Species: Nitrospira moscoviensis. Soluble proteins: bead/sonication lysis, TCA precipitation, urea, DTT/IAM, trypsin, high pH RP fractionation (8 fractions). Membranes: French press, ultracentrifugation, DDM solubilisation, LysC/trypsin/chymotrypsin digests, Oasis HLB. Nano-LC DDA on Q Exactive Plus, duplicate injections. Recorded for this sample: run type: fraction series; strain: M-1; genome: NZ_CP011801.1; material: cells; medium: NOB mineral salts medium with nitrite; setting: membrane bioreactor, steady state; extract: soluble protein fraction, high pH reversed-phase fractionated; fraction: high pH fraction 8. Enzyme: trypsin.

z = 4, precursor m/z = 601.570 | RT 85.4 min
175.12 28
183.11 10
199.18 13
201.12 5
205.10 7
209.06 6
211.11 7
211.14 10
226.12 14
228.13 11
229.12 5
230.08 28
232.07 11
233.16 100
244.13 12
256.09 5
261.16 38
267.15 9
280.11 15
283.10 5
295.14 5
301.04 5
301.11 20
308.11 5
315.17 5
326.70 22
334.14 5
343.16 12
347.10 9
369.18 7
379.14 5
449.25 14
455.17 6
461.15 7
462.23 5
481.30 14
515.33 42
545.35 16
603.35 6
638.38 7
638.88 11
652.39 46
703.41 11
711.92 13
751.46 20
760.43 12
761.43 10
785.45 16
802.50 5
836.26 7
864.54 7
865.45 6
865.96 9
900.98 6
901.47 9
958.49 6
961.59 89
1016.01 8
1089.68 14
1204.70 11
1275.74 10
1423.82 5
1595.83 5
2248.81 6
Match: FLINDAC(cam)FFADKPLVHGGILR
Match probability: 0.99
Other possibilities: nothing close
Mods: carbamidomethylation on C7; Elemental formula: C112H171N29O28S; Calculated mass: 2402.2569 Da; Bond coverage: 15 of 20; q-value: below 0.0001; Source protein: Molybdopterin-synthase adenylyltransferase (thiF, A0A0K2GCY6); Taxon: Nitrospira moscoviensis; Measured neutral mass: 2402.251 Da
Annotated peaks: y1 175.12 | PL internal 211.14 | IN internal 228.13 | ND internal 230.08 | AC(cam) internal 232.07 | a2 233.16 | DK internal 244.13 | b2 261.16 | FF-CO internal 267.15 | C(cam)F-CO internal 280.11 | FF internal 295.14 | NDA internal 301.11 | C(cam)F internal 308.11 | ADK internal 315.17 | y6^2 326.70 | FAD internal 334.14 | IND internal 343.16 | DAC(cam) internal 347.10 | AC(cam)F internal 379.14 | C(cam)FF internal 455.17 | NDAC(cam) internal 461.15 | FADK internal 462.23 | y9^2 481.30 | y5 515.33 | y10^2 545.35 | y12^2 638.38 | y6 652.39 | y13^2 711.92 | y7 751.46 | y14^2 785.45 | y8 864.54 | y15^2 865.45 | y15^2 13C 865.96 | y16^2 900.98 | y17^2 958.49 | y9 961.59 | y10 1089.68 | y11 1204.70 | y12 1275.74